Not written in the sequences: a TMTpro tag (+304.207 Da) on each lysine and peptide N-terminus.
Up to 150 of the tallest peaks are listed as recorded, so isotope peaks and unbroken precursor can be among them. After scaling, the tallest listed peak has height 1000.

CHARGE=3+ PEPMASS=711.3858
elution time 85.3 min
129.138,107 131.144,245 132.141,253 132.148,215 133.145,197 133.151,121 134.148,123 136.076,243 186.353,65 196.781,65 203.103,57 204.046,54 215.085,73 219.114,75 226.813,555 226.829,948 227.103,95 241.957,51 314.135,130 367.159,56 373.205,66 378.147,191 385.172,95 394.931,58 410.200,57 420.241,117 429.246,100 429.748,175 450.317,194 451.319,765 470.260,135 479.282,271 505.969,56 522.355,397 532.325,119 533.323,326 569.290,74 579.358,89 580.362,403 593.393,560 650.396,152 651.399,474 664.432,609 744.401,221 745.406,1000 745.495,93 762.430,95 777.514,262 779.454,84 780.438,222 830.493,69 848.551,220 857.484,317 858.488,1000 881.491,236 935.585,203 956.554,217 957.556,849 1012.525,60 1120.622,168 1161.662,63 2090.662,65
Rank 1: DLPDLVYMTEAEK, almost certain, 99%
Molecular formula: C83[13C]14H156N16[15N]4O30S
Calculated mass: 2131.1368 Da
Error: -0.6 ppm
Share of listed intensity explained: 50%
Measured neutral mass: 2131.136 Da
Residues whose order the peaks leave open: P3-D4
Matched peaks:
y1	451.319
y2	580.362
y3	651.399
y4	780.438
y5	881.491
y6	1012.525
b1	420.241
b2	533.323
b4	745.406
b5	858.488
b6	957.556
b7	1120.622
y4-H2O	762.430
a5	830.493
Imm-Y	136.076
tag reporter	129.138
tag reporter	131.144
tag reporter	132.141
tag reporter	132.148
tag reporter	133.145
tag reporter	133.151
tag reporter	134.148

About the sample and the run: Peptides were produced with trypsin as the protease. Instrument = Orbitrap Fusion Lumos.